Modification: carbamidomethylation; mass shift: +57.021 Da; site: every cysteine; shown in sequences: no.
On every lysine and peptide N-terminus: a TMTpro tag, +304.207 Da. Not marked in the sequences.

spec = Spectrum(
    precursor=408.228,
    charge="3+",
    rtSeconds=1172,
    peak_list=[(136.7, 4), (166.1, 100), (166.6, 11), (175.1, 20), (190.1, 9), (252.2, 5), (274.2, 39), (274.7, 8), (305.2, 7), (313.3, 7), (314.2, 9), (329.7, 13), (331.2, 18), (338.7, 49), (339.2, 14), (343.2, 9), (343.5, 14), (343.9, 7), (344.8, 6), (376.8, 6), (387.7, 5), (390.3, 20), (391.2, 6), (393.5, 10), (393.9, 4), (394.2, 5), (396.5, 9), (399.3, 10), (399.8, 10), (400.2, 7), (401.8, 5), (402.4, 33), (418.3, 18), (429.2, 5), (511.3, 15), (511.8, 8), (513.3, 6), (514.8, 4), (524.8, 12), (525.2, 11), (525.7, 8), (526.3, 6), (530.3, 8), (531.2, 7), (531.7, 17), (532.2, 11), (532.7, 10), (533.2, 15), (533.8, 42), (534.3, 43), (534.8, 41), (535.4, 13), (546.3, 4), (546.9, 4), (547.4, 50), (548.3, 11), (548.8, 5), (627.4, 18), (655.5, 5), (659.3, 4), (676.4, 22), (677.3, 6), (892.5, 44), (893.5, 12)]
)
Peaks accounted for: 166.1 (y2²⁺), 547.4 (b2 or y4), 338.7 (y5²⁺), 892.5 (b5), 274.2 (y4²⁺), 402.4 (precursor-H2O³⁺), 676.4 (y5 or b3), 390.3 (a1), 175.1 (y1), 418.3 (b1), 331.2 (y2), 893.5 (b5 iso1), 524.8 (b6²⁺), 314.2 (y2-NH3), 313.3 (y2-H2O), 394.2 (y6-H2O²⁺)
Ranked matches:
  LEETDRR (confidence 95%)
Molecular formula: C44[13C]7H88N14[15N]2O18
Calculated monoisotopic mass: 1221.6638 Da
Share of listed intensity explained: 47%
Backbone bonds with an ion: 5 of 6
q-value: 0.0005

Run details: This sample is of Homo sapiens origin. Digestion protease: trypsin. Ions fragmented via CID. The fragment scans are low resolution (about ±0.5 m/z).